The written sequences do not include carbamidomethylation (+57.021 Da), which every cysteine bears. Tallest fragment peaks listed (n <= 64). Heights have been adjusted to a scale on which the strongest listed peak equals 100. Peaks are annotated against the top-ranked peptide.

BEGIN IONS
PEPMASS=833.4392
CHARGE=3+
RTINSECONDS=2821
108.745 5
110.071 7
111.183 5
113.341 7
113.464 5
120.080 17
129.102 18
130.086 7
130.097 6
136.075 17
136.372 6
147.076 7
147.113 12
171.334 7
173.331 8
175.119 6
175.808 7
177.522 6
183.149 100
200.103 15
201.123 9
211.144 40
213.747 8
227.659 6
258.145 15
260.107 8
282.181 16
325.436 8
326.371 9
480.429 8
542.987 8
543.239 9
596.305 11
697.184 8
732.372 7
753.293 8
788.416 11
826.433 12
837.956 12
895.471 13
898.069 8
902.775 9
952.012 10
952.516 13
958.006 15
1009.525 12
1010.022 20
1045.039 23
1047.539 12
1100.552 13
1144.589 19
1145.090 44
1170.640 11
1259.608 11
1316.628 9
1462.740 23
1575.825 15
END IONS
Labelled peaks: y_1 +K at 147.113; y_13 at 1462.740; y_14 +L at 1575.825; y_14^2 at 788.416; y_15^2 +V at 837.956; y_16^2 +D at 895.471; y_17^2 +I at 952.012; y_18^2 +D at 1009.525; y_19^2 +A at 1045.039; y_21^2 +AQ at 1144.589; b_2 +PI at 211.144; b_3 +A at 282.181; b_6 +QAD at 596.305; y_1-H2O at 129.102; y_1-NH3 at 130.086; y_2-NH3 at 258.145; y_20-NH3^2 at 1100.552; a_2 at 183.149; internal AQ at 200.103; internal MQ at 260.107; immonium F at 120.080; y_17^2 iso1 at 952.516; y_18^2 iso1 at 1010.022; y_21^2 iso1 at 1145.090
Call: PIAQADIDVLGGQFRPITEAMQK
Confidence in the match: 0.90
Mods: none | Formula: C110H180N30O34S | Error: -1.6 ppm | Bonds covered: 10 of 22 | Taxon: Prevotella intermedia | Precursor neutral mass: 2497.296 Da

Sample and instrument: Sample source (organism): Prevotella intermedia ATCC 25611 = DSM 20706. Conditions of this sample: strain: ATCC 25611. Enzyme used for proteolysis: trypsin. Measurements were performed with Orbitrap Fusion Lumos as the instrument.